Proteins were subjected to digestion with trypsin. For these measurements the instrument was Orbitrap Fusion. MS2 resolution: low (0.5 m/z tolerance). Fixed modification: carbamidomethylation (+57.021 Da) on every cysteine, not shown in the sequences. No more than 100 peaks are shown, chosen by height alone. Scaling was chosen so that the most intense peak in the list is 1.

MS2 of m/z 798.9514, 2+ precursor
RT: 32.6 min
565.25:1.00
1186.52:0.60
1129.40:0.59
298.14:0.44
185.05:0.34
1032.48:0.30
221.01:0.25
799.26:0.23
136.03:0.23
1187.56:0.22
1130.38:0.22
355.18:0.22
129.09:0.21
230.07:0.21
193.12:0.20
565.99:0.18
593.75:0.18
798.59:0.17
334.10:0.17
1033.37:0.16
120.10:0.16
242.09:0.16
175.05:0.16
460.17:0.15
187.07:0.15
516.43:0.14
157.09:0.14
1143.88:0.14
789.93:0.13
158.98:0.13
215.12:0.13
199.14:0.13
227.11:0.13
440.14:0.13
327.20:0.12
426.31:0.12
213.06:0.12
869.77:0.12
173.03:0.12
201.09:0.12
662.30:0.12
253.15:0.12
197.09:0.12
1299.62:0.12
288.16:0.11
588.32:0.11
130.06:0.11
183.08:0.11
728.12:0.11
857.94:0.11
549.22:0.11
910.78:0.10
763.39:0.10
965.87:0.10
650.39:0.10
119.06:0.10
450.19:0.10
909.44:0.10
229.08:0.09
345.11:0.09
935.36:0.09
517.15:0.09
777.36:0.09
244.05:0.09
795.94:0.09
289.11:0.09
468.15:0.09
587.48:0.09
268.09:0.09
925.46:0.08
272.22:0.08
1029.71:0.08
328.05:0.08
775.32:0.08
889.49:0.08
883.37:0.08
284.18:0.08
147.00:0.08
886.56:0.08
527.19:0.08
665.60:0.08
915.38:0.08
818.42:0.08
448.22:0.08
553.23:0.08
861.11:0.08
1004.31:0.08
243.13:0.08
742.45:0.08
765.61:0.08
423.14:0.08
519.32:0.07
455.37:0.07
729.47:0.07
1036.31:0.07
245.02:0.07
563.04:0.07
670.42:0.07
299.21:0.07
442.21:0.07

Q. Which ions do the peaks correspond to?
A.
157.09  a_2
175.05  y_1
185.05  b_2
288.16  y_2
298.14  b_3
448.22  y_3
450.19  b_5-H2O
468.15  b_5 or y_7++
549.22  y_4
565.25  b_6 or y_9++
593.75  y_10++
650.39  y_11++
662.30  y_5
763.39  y_13++
775.32  y_6
789.93  prec-H2O++
935.36  y_7
1032.48  y_8
1033.37  y_8 M+1
1129.40  y_9
1130.38  y_9 M+1
1186.52  y_10
1187.56  y_10 M+1
1299.62  y_11

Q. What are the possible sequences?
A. ALILGPPCLITCLR
Reliability: firm

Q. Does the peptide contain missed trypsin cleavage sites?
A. The peptide contains none.

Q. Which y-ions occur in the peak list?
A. y1, y2, y3, y4, y5, y6, y7, y8, y9, y10, y11 and y13.

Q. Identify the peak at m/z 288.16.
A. At m/z 288.16 the ion is y_2, which denotes the last 2 residues (LR), charge 1+.